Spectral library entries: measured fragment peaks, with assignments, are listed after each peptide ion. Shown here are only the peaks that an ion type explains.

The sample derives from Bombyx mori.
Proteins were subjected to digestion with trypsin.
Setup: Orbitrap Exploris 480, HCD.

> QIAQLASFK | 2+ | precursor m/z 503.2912
<peak mz="120.081" i="100"/> = imm. F
<peak mz="129.102" i="97"/> = y1-18
<peak mz="130.087" i="51"/> = y1-17
<peak mz="147.113" i="97"/> = y1
<peak mz="157.134" i="6"/> = int. IA-28
<peak mz="185.129" i="9"/> = int. IA
<peak mz="200.103" i="43"/> = int. AQ
<peak mz="207.113" i="11"/> = int. SF-28
<peak mz="214.155" i="78"/> = a2
<peak mz="224.140" i="20"/> = b2-18
<peak mz="225.122" i="12"/> = b2-17
<peak mz="235.107" i="6"/> = int. SF
<peak mz="242.151" i="14"/> = b2
<peak mz="276.172" i="6"/> = y2-18
<peak mz="277.155" i="45"/> = y2-17
<peak mz="294.182" i="33"/> = y2
<peak mz="295.180" i="13"/> = b3-18
<peak mz="296.160" i="19"/> = b3-17
<peak mz="313.188" i="32"/> = b3
<peak mz="338.195" i="8"/> = y6-18^2
<peak mz="381.214" i="52"/> = y3
<peak mz="384.227" i="6"/> = int. AQLA
<peak mz="423.237" i="16"/> = b4-18
<peak mz="424.222" i="12"/> = b4-17
<peak mz="434.244" i="6"/> = y4-18
<peak mz="452.252" i="48"/> = y4
<peak mz="494.287" i="34"/> = parent-18^2
<peak mz="536.324" i="15"/> = b5-18
<peak mz="565.336" i="56"/> = y5
<peak mz="607.359" i="13"/> = b6-18
<peak mz="676.372" i="46"/> = y6-17
<peak mz="693.396" i="19"/> = y6
<peak mz="694.391" i="23"/> = b7-18
<peak mz="747.405" i="11"/> = y7-17
<peak mz="764.432" i="85"/> = y7
<peak mz="877.512" i="6"/> = y8
Match probability: 0.99

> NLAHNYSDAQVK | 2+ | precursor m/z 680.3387
<peak mz="147.113" i="73"/> = y1
<peak mz="181.110" i="15"/> = int. AH-28
<peak mz="200.105" i="16"/> = int. AQ
<peak mz="200.140" i="100"/> = a2
<peak mz="209.106" i="31"/> = int. AH
<peak mz="211.108" i="9"/> = b2-17
<peak mz="228.135" i="75"/> = b2
<peak mz="228.170" i="6"/> = y2-18
<peak mz="246.182" i="45"/> = y2
<peak mz="252.110" i="20"/> = int. HN
<peak mz="281.162" i="6"/> = b3-18
<peak mz="282.145" i="8"/> = b3-17
<peak mz="299.172" i="30"/> = b3
<peak mz="323.146" i="10"/> = int. AHN
<peak mz="356.230" i="6"/> = y3-18
<peak mz="357.216" i="10"/> = y3-17
<peak mz="374.241" i="8"/> = y3
<peak mz="408.238" i="12"/> = a4
<peak mz="419.204" i="6"/> = b4-17
<peak mz="436.232" i="23"/> = b4
<peak mz="445.278" i="38"/> = y4
<peak mz="458.203" i="15"/> = b8^2
<peak mz="493.723" i="6"/> = b9^2
<peak mz="522.745" i="6"/> = y9-17^2
<peak mz="531.256" i="59"/> = y9^2
<peak mz="550.275" i="19"/> = b5
<peak mz="560.306" i="8"/> = y5
<peak mz="566.775" i="27"/> = y10^2
<peak mz="623.315" i="6"/> = y11^2
<peak mz="647.339" i="22"/> = y6
<peak mz="671.822" i="17"/> = parent-17^2
<peak mz="713.339" i="15"/> = b6
<peak mz="800.372" i="7"/> = b7
<peak mz="810.401" i="35"/> = y7
<peak mz="898.375" i="13"/> = b8-17
<peak mz="907.420" i="12"/> = y8-17
<peak mz="915.398" i="42"/> = b8
<peak mz="924.445" i="80"/> = y8
<peak mz="969.415" i="10"/> = b9-17
<peak mz="986.436" i="39"/> = b9
<peak mz="1061.505" i="49"/> = y9
<peak mz="1086.493" i="5"/> = a10
<peak mz="1114.495" i="36"/> = b10
<peak mz="1132.540" i="30"/> = y10
Match probability: 0.99